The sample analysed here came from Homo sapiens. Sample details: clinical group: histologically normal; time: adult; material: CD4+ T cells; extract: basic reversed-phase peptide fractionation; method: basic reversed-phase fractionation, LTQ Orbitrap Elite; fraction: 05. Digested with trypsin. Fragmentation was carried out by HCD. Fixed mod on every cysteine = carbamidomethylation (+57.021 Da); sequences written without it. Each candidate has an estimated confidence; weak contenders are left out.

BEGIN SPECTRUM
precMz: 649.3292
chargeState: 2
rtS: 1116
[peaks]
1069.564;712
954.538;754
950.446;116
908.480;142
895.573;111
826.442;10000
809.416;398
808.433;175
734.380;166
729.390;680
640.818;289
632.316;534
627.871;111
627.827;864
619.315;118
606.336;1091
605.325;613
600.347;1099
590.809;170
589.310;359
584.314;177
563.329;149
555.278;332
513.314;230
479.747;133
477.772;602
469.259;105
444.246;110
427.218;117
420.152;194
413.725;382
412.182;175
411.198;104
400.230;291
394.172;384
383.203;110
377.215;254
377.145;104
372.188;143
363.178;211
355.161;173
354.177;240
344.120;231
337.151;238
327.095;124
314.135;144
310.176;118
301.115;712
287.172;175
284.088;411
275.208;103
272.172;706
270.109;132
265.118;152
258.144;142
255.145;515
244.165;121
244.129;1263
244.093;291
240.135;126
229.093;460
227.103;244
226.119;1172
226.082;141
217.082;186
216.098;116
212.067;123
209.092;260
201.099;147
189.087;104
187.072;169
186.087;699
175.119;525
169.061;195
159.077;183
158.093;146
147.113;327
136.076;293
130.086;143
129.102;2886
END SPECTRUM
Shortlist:
- [Carbamyl]-GQDKPESLQPR - 99%
PTMs: carbamylation on the N-terminus
Chemical formula: C53H88N18O20
Mass error: +1.2 ppm
Bond coverage: 9 of 10
Species: Homo sapiens
Neutral mass: 1296.644 Da
Interpreted peaks:
175.119,y1
272.172,y2
400.230,y3
513.314,y4
600.347,y5
729.390,y6
826.442,y7
413.725,y7^2
954.538,y8
477.772,y8^2
1069.564,y9
229.093,b2
344.120,b3
158.093,y1-NH3
255.145,y2-NH3
383.203,y3-NH3
808.433,y7-H2O
809.416,y7-NH3
469.259,y8-NH3^2
212.067,b2-NH3
327.095,b3-NH3
201.099,a2
640.818,parent-NH3^2
189.087,internal-ES-CO
209.092,internal-PE-H2O
216.098,internal-QD-CO
217.082,internal-ES
226.119,internal-QP
227.103,internal-PE
244.093,internal-QD
244.129,internal-DK
314.135,internal-PES
372.188,internal-QDK
427.218,internal-PESL
555.278,internal-PESLQ